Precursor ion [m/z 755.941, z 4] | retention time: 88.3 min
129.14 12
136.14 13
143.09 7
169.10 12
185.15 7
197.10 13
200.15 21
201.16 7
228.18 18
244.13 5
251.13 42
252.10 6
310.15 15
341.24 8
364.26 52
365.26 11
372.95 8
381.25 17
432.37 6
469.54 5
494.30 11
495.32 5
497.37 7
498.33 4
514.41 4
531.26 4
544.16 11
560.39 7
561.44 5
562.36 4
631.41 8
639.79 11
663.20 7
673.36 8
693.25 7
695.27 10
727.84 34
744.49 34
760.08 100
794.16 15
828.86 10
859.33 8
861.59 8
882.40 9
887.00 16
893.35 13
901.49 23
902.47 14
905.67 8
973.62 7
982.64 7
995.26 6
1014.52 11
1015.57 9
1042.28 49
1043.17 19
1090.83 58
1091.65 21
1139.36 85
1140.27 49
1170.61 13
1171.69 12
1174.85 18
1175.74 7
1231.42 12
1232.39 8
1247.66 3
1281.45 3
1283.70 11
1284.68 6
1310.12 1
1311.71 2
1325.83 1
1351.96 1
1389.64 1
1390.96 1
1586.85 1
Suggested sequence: LHIPVIAPPPSLAEPLKELFKQQEAVR, probability 99%
Modifications: none; Chemical formula: C141H230N36O37; Intensity explained: 48%; Bond coverage: 8 of 26; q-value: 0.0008; Organism: Mus musculus
Peak assignments: {"b2": 251.13, "b3": 364.26, "b3 isotope": 365.26, "b7^2+": 372.95, "b5": 560.39, "b6": 673.36, "y18^3+": 695.27, "y19^3+": 727.84, "b7": 744.49, "y20^3+": 760.08, "y18^2+": 1042.28, "y19^2+": 1090.83, "y20^2+": 1139.36, "y21^2+": 1174.85, "y22^2+": 1231.42, "y10": 1247.66}

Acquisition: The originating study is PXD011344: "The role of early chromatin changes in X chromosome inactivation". Organism: Mus musculus. Recorded for this sample: strain: TX1072 female embryonic stem cell line or derived clone; material: embryonic stem cell nuclear extract; extract: anti-FLAG immunoprecipitation, on-bead digest. The digestion used trypsin. Acquired on Orbitrap Fusion with HCD. Low-resolution MS/MS; allow 0.5 m/z on fragment masses.